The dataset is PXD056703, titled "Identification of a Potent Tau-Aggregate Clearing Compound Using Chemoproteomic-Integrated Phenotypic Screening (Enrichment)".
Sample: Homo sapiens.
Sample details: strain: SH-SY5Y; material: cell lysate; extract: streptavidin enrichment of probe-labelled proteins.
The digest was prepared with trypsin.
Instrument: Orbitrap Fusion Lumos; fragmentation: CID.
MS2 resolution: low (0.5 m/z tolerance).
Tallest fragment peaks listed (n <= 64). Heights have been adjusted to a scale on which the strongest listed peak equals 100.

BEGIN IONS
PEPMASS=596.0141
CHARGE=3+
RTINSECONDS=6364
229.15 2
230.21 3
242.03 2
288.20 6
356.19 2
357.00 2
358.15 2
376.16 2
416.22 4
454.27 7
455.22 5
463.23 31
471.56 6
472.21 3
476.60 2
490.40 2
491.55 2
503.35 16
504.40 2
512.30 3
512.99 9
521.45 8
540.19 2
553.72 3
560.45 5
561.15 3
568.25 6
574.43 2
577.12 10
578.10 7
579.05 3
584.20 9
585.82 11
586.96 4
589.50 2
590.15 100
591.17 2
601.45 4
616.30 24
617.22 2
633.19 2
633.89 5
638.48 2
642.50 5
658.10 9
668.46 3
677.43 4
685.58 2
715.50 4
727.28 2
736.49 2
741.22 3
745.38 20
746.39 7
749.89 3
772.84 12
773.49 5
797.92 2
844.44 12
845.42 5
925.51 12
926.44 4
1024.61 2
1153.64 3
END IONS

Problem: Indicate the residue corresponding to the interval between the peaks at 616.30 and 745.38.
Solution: For a gap of 129.08, the match is glutamate (E), with residue mass 129.04.

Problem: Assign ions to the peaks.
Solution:
  288.20 y2
  416.22 y3
  503.35 y4
  616.30 y5
  745.38 y6
  844.44 y7
  601.45 y8^2
  658.10 y9^2
  715.50 y10^2
  772.84 y11^2
  472.21 b4
  521.45 b7^2
  585.82 b8^2
  642.50 b9^2
  749.89 b11^2
  568.25 b5-NH3
  925.51 b6-NH3
  512.30 b7-H2O^2
  512.99 b7-NH3^2
  1153.64 b8-NH3
  463.23 b6-H2O^2 or b6-NH3^2
  577.12 b8-H2O^2 or b8-NH3^2
  590.15 prec-H2O^3
  504.40 y4+i
  617.22 y5+i
  746.39 y6+i
  845.42 y7+i
  926.44 b6-NH3+i

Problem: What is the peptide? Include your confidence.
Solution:
  QLDDLK(tmt)VELSQLR (confidence 0.99)

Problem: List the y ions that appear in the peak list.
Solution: y2, y3, y4, y5, y6, y7, y8, y9, y10 and y11.

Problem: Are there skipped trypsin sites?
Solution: 1, located after K6.

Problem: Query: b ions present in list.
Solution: b4, b7, b8, b9 and b11.

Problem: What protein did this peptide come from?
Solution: Large ribosomal subunit protein uL29 (RPL35, P42766), residues 20 to 32.